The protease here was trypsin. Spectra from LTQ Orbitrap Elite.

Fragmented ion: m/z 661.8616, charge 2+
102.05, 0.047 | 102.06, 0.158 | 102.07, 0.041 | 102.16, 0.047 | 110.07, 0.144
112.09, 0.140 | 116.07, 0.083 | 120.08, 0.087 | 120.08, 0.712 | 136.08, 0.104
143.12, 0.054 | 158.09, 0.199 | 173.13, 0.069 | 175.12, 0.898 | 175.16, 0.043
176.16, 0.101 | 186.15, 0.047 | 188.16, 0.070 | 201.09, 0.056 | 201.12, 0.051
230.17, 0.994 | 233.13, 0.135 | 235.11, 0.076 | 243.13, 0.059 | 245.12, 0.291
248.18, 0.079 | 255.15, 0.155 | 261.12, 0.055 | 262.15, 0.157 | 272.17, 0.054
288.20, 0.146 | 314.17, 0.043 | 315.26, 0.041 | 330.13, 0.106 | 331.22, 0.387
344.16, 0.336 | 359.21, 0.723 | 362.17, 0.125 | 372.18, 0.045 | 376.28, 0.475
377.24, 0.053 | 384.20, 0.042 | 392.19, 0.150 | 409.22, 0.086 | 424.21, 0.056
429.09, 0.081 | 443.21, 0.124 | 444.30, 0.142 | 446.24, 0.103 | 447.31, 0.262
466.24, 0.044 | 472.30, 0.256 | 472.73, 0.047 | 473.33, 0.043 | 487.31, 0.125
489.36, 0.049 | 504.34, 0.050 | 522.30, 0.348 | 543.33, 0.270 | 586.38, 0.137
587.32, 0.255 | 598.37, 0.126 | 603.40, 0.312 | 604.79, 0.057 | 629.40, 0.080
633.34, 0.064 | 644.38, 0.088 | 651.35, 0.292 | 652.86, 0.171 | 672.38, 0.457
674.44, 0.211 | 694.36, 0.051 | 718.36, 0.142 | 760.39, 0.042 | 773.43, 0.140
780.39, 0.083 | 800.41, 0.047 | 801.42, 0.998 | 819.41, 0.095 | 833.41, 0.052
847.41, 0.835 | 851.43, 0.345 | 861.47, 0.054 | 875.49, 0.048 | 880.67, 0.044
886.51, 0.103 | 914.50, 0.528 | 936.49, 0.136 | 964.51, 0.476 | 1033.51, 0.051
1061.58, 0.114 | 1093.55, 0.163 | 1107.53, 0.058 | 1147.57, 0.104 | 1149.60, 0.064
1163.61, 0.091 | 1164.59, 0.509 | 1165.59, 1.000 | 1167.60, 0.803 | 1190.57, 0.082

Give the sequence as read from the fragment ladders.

The precursor sits at m/z 661.8616 with charge 2+, so the neutral mass is 1321.709 Da.

The y series is read from the C-terminus and starts from water plus a proton (19.018):
y1 175.12: +156.10 = R
y2 262.15: +87.03 = S
y3 409.22: +147.07 = F
y4 522.30: +113.08 = L/I
y5 651.35: +129.05 = E
y6 780.39: +129.04 = E
y7 851.43: +71.04 = A
y8 964.51: +113.08 = L/I
From the final y ion to the whole peptide (MH+): 358.21 = E with the terminal +229.16

b series from the N-terminal end, starting value H+ (1.007):
b1 359.21: +358.20 = E with the terminal +229.16
b2 472.30: +113.09 = L/I
b3 543.33: +71.03 = A
b4 672.38: +129.05 = E
b5 801.42: +129.04 = E
b6 914.50: +113.08 = L/I
b7 1061.58: +147.08 = F
How far from the last b ion to MH+ minus water? 243.13 = a gap (could be R + S, in either order)

Matched peptide: (tmt)-EIAEELFSR. Calculated mass: 1321.708 Da. These steps cannot tell L from I.

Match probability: 0.99
Peak assignments: [(102.06, "Imm-E"), (112.09, "Imm-R-NH3"), (120.08, "Imm-F"), (158.09, "y1-NH3"), (175.12, "y1"), (201.09, "internal-AE"), (230.17, "intact tag"), (235.11, "internal-FS"), (243.13, "internal-EL"), (245.12, "y2-NH3"), (262.15, "y2"), (314.17, "internal-IAE"), (330.13, "internal-AEE"), (331.22, "a1"), (359.21, "b1"), (372.18, "internal-EEL"), (392.19, "y3-NH3"), (409.22, "y3"), (443.21, "internal-IAEE"), (444.30, "a2"), (472.30, "b2"), (522.30, "y4"), (543.33, "b3"), (633.34, "y5-H2O"), (644.38, "a4"), (651.35, "y5"), (652.86, "precursor-H2O²⁺"), (672.38, "b4"), (773.43, "a5"), (780.39, "y6"), (801.42, "b5"), (833.41, "y7-H2O"), (851.43, "y7"), (886.51, "a6"), (914.50, "b6"), (964.51, "y8"), (1061.58, "b7")]